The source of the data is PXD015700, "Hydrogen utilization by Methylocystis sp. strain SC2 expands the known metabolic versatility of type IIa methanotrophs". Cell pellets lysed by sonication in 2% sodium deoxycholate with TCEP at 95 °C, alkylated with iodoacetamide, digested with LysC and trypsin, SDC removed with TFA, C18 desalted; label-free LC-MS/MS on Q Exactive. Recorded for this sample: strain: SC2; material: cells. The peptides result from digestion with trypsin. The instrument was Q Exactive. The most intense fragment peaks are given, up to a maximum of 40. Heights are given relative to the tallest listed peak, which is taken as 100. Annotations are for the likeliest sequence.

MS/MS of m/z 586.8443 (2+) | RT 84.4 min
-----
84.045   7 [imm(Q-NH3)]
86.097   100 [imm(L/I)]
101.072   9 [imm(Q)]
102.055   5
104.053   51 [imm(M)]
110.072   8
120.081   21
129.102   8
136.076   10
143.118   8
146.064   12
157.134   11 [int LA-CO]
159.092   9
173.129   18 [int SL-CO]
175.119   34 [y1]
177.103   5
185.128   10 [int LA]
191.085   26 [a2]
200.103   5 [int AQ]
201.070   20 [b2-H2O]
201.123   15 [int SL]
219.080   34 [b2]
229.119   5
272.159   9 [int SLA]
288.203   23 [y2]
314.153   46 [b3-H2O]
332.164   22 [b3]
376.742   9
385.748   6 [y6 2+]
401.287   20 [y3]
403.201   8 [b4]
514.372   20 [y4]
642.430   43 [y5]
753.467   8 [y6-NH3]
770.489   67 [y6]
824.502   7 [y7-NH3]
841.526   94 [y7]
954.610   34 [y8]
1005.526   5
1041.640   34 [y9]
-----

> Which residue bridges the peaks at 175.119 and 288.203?
The spacing of 113.084 matches leucine or isoleucine (L/I), whose residue mass is 113.084.

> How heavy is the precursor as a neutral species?
Result 1171.674 Da; calc: (m/z − 1.00728) × 2.

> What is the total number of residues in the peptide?
Residues: 10.

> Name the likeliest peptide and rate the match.
MSLAQQLLLR
Confidence in the match: 99%

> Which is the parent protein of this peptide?
IMP dehydrogenase (LMG27198_26850, A0A9W6GVH8, Methylocystis echinoides), residues 843 to 852; number of other genes with the same peptide: 2.

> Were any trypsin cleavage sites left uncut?
The peptide contains none.